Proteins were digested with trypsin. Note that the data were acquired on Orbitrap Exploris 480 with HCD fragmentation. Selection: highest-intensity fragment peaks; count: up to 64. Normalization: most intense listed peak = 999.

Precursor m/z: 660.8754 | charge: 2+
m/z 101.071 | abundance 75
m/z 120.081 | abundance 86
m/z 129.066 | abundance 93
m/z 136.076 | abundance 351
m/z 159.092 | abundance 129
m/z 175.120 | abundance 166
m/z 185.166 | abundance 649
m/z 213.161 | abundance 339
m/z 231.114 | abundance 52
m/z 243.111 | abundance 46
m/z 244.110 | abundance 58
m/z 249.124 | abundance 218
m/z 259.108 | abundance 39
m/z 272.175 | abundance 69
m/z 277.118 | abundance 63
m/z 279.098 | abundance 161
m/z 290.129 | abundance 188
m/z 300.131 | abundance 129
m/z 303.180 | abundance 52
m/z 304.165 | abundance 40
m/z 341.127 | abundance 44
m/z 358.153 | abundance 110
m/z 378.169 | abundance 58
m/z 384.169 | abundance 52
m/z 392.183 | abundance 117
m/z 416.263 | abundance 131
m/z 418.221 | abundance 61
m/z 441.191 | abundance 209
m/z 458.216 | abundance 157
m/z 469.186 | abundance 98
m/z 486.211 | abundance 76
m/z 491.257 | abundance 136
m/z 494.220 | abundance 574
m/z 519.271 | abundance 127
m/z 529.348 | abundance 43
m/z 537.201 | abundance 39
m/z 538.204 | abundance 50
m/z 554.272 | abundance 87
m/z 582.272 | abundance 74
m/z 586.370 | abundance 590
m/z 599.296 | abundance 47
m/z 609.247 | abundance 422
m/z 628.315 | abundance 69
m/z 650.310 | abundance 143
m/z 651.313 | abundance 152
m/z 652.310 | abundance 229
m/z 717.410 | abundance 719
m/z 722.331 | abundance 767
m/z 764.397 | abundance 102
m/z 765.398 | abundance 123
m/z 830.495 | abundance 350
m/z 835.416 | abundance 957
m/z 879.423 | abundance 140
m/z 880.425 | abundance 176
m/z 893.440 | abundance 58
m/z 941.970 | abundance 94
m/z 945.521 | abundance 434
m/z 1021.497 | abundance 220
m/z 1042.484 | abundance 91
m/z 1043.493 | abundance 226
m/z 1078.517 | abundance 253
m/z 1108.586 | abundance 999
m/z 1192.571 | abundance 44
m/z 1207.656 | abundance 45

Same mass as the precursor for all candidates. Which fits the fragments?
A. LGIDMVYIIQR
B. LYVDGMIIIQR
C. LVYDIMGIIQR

Option C: LVYDIMGIIQR.

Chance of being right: 0.99
Ions assigned: 101.071 [imm. Q], 136.076 [imm. Y], 175.120 [y1], 185.166 [a2], 213.161 [b2], 303.180 [y2], 378.169 [int VYD], 392.183 [int YDI], 416.263 [y3], 491.257 [b4], 529.348 [y4], 586.370 [y5], 717.410 [y6], 830.495 [y7], 945.521 [y8], 1108.586 [y9], 1207.656 [y10]